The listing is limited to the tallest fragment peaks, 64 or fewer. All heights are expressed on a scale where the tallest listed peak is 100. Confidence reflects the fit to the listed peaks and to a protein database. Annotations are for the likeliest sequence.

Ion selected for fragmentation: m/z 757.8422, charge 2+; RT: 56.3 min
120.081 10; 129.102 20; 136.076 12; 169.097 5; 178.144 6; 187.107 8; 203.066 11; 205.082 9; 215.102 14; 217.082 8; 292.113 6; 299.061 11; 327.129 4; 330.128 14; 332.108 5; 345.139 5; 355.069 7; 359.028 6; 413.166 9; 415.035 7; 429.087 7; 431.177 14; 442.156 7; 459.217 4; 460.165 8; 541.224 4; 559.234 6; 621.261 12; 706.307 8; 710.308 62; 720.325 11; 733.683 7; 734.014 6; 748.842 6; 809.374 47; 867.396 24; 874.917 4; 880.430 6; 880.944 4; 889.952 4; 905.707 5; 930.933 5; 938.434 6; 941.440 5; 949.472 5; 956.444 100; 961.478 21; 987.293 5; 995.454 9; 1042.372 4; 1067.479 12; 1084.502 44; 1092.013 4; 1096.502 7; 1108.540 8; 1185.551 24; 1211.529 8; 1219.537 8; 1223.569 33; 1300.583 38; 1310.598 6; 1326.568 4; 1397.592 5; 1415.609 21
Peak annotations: y8 956.44 | y6 710.31 | y7 809.37 | y9 1084.50 | y11 1300.58 | b10 1223.57 | y10 1185.55 | b8 961.48 | y12 1415.61 | b2 215.10 | b4 431.18 | b3 330.13 | y9-NH3 1067.48 | internal-DS 203.07 | imm. F 120.08 | b4-H2O 413.17 | y2 205.08 | internal-DT 217.08 | a2 187.11 | internal-DDTQ 460.17 | b6 706.31 | b9 1108.54 | y8-H2O 938.43 | b5 559.23 | b11 1310.60 | y3 292.11 | precursor-H2O^2 748.84 | y12-H2O 1397.59 | internal-DDT 332.11 | internal-DTQ 345.14 | b5-H2O 541.22 | internal-DTQ-H2O 327.13
Top hit: VDDTQFVRFDSDA
Confidence in the match: 0.99
Modifications: none
Monoisotopic mass: 1513.6685 Da
Explained intensity: 71%
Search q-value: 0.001
Neutral mass: 1513.670 Da

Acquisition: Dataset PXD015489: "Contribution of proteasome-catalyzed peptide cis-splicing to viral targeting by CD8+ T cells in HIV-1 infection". Derived from Homo sapiens. The sample: strain: C8166; material: T cell line cells; treatment: uninfected; extract: HLA class I-bound peptides (W6/32 immunoprecipitation). Keep in mind that nobody digested this sample with a protease before measuring it. Acquisition was done on Orbitrap Fusion Lumos.